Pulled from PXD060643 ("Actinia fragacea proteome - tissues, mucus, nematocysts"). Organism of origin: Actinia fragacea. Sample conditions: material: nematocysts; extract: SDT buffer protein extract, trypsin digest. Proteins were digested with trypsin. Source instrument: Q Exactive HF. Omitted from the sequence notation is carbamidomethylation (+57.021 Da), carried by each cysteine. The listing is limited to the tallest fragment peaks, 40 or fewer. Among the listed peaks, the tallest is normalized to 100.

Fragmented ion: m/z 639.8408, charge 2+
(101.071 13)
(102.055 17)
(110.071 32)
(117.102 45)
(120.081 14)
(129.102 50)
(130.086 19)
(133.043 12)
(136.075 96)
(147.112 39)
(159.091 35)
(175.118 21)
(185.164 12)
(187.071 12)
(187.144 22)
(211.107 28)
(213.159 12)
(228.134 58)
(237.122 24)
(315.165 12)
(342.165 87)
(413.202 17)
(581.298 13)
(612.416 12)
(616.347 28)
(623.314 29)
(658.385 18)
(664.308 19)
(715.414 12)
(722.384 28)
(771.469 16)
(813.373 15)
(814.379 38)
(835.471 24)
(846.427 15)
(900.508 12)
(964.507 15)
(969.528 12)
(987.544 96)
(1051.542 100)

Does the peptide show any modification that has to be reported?
Yes: oxidation on M7.

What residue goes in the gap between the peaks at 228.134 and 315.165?
A gap of 87.031 fits serine (S), residue mass 87.032.

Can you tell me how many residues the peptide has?
Length: 11 residues.

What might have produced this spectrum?
VQSELVM(+15.99)VTTR (confidence 99%)

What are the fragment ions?
- y1, 175.118
- y5, 623.314
- y6, 722.384
- y7, 835.471
- y8, 964.507
- y9, 1051.542
- b2, 228.134
- b3, 315.165
- y6-CH4SO, 658.385
- y7-CH4SO, 771.469
- y8-CH4SO, 900.508
- y9-CH4SO, 987.544
- y10-H2O^2, 581.298
- b2-NH3, 211.107
- Imm-Q, 101.071
- Imm-E, 102.055

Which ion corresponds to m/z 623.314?
Identity of m/z 623.314: y5 - the last 5 residues (MVTTR), charge 1+.